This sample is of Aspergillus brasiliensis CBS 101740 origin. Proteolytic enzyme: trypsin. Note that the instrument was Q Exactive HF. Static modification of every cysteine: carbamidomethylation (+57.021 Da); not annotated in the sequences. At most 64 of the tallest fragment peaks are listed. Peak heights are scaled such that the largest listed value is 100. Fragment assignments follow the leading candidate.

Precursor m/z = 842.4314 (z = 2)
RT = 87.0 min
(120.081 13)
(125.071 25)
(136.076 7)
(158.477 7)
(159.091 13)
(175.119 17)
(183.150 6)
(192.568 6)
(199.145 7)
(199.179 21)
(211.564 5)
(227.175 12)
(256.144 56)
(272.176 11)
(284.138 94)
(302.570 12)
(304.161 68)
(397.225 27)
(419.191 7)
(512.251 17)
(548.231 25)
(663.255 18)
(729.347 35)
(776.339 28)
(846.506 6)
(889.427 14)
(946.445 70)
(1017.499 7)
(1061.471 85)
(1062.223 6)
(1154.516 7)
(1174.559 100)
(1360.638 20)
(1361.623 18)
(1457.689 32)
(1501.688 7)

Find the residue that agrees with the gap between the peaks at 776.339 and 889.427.
The peaks are 113.088 apart, matching leucine or isoleucine (L/I) with residue mass 113.084.

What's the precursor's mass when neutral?
1682.848 Da, the result of (m/z minus 1.00728) times 2.

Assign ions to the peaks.
175.119 (y1 +R) | 304.161 (y2 +E) | 419.191 (y3 +D) | 548.231 (y4 +E) | 663.255 (y5 +D) | 776.339 (y6 +L) | 889.427 (y7 +L) | 946.445 (y8 +G) | 1061.471 (y9 +D) | 1174.559 (y10 +L) | 1360.638 (y11 +W) | 1457.689 (y12 +P) | 729.347 (y12^2) | 227.175 (b2 +LL) | 199.179 (a2) | 256.144 (int(PW-28)) | 284.138 (int(PW)) | 397.225 (int(LPW)) | 512.251 (int(PWLD)) | 159.091 (immonium W)

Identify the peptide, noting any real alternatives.
LLPWLDGLLDEDER
Reliability: 99%

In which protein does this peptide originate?
Fructose-bisphosphate aldolase (ASPBRDRAFT_115671, A0A1L9UX01), residues 116 to 129.

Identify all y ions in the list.
y1, y2, y3, y4, y5, y6, y7, y8, y9, y10, y11 and y12.

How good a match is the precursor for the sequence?
The m/z should be 842.4331 in theory, so the error is -2.0 ppm.

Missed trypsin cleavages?
None.